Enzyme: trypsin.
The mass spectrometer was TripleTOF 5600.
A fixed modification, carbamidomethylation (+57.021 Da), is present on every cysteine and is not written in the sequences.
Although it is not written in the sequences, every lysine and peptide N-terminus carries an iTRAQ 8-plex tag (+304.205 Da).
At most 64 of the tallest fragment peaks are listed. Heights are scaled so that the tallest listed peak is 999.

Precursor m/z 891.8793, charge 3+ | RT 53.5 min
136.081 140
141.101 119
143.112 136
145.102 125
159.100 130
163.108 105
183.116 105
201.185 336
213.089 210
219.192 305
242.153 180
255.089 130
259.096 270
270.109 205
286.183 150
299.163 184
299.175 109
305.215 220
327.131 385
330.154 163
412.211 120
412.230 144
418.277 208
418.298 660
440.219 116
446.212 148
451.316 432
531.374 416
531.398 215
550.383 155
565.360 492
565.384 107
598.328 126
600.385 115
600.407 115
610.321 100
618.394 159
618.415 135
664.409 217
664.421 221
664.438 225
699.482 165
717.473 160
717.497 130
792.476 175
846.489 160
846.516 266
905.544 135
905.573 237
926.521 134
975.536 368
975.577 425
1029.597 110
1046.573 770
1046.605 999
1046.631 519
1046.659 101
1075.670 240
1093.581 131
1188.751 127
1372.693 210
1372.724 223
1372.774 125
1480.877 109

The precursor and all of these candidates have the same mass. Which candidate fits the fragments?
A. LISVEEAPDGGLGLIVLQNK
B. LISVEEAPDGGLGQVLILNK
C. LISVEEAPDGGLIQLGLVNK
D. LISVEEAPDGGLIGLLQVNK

Choice D (LISVEEAPDGGLIGLLQVNK). b and y ions with a match: 12 for A, 11 for B, 13 for C and 15 for D.

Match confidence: high
Fragment matches: 270.109 [PDG internal] | 327.131 [PDGG internal] | 418.298 [b1] | 451.316 [y1] | 531.374 [b2] | 565.360 [y2] | 600.407 [b3-18] | 618.415 [b3] | 664.421 [y3] | 699.482 [b4-18] | 717.473 [b4] | 792.476 [y4] | 846.516 [b5] | 905.573 [y5] | 975.577 [b6] | 1046.605 [b7] | 1075.670 [y7] | 1188.751 [y8] | 1372.724 [b11]